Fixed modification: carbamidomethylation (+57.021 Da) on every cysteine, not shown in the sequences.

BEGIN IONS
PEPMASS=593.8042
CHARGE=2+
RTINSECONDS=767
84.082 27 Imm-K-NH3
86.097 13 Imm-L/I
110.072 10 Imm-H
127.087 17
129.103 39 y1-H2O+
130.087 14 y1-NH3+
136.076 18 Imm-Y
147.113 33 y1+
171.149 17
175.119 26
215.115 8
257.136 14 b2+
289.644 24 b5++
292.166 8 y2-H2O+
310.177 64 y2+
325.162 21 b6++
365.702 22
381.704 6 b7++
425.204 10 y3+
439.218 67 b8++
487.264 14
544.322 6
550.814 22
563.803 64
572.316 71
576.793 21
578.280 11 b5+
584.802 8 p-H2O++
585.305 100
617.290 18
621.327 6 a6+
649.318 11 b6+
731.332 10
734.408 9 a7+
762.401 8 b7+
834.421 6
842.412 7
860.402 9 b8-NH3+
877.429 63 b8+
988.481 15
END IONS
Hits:
1) [Carbamyl]-GRPSHALDYK (low)

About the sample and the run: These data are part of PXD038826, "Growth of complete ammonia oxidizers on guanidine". Taxonomy: Candidatus Nitrospira inopinata. Digestion was done with trypsin. Fragment spectra were generated by HCD and measured on Q Exactive HF.